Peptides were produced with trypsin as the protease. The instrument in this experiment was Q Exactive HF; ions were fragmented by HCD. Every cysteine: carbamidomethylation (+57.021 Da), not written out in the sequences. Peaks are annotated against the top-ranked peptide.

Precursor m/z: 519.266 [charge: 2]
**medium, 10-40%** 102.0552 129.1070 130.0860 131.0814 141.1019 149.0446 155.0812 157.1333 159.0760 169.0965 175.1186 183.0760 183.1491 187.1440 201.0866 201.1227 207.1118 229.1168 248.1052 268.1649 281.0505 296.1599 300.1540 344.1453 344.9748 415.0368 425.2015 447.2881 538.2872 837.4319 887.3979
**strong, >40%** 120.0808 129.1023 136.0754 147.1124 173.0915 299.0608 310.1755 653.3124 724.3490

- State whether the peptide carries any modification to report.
  Modifications to report: none.

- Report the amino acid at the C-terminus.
  K, that is, lysine.

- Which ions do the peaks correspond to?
  147.1124 y1 +K, 310.1755 y2 +Y, 425.2015 y3 +D, 538.2872 y4 +L, 653.3124 y5 +D, 724.3490 y6 +A, 837.4319 y7 +L, 201.0866 b2 +EA, 129.1023 y1-H2O, 130.0860 y1-NH3, 183.0760 b2-H2O, 296.1599 b3-H2O, 102.0552 a1, 173.0915 a2, 201.1227 int(DL-CO), 229.1168 int(DL), 300.1540 int(LAD), 344.1453 int(DLD), 136.0754 imm. Y

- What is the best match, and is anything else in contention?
  EALADLDYK
Confidence: fairly confident
Other contenders: none found

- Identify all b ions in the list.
  b2.

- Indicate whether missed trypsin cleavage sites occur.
  No missed cleavages.

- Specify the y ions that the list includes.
  y1, y2, y3, y4, y5, y6 and y7.